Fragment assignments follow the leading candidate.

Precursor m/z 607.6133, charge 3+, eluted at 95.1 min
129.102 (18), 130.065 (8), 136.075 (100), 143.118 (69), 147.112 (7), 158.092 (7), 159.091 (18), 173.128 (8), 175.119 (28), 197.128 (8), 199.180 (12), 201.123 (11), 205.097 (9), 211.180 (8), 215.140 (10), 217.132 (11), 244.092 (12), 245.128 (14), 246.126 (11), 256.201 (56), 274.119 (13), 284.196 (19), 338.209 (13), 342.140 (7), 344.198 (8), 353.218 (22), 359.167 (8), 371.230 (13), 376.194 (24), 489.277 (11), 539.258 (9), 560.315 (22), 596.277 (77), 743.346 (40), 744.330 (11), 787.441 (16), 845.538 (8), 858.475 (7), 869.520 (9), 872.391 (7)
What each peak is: y1 at 175.119, y3 at 376.194, y4 at 539.258, y5 at 596.277, y6 at 743.346, y7 at 872.391, b2 at 284.196, b3 at 371.230, y1-NH3 at 158.092, y3-NH3 at 359.167, b3-H2O at 353.218, a1 at 143.118, a2 at 256.201, int IS-CO at 173.128, int IS at 201.123, int FG at 205.097, int NE at 244.092, int SW at 274.119, immonium Y at 136.075, immonium W at 159.091
Ranking:
1. (+57.02)-LISWYDNEFGYSNR 70%
2. none of these 30%
Observed mass: 1819.818 Da

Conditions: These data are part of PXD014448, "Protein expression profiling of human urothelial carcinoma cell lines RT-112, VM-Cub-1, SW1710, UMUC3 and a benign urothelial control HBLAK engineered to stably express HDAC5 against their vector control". Species: Homo sapiens. The sample: strain: SW1710; material: cultured cells; genotype: HDAC5 overexpression (lentiviral); health: urothelial carcinoma; medium: DMEM GlutaMAX with 10% fetal calf serum. The protein sample was treated with trypsin for digestion. Setup: Q Exactive, HCD.